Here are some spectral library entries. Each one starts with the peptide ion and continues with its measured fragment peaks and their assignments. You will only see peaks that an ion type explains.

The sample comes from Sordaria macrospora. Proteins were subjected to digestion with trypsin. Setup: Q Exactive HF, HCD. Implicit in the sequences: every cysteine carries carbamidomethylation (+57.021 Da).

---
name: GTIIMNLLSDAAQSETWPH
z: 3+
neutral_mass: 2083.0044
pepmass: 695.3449
mz_array: [156.08,159.09,200.10,203.07,216.10,228.13,235.12,245.13,246.09,253.13,254.15,272.16,274.10,341.22,359.18,385.25,387.19,439.21,669.29,725.41,726.39,743.41,756.32,867.36,884.38,955.43,1228.51]
intensity_array: [469,178,56,51,45,57,403,52,203,999,470,145,78,44,263,84,40,82,140,52,59,76,258,50,55,58,63]
annotation: ["y1","Imm-W","AQ internal","SD internal","QS internal","NL internal","y2-H2O","IM internal","MN internal","y2","b3-H2O","b3","SDA internal","NLL internal","IMN internal","b4","LSDA internal","y3","y5","b7-H2O","b7-NH3","b7","y6","y7-NH3","y7","y8","y11"]
Assignment confidence: near certain, 99%